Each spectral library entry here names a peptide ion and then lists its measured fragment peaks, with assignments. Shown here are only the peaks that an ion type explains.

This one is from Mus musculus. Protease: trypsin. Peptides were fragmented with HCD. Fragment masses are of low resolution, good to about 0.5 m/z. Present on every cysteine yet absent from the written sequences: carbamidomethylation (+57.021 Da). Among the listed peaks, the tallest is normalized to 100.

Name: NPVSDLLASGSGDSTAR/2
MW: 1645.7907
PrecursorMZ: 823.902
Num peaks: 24
175.1 22 y1
212.1 22 b2
293.2 20 b3-H2O
294.2 28 b3-NH3
311.2 50 b3
381.2 20 b4-NH3
434.2 31 y4
495.2 18 b5-H2O
513.2 22 b5
598.3 20 a6
626.3 21 b6
693.4 21 y7
739.3 16 b7
750.3 39 y8
751.3 17 y8 13C
815.0 22 precursor-H2O 2+
820.4 13 y9-NH3
837.4 73 y9
838.5 22 y9 13C
908.4 100 y10
909.4 37 y10 13C
1021.5 15 y11
1336.6 16 y14
1337.7 13 y14 13C
Confidence in the match: very strong, 99%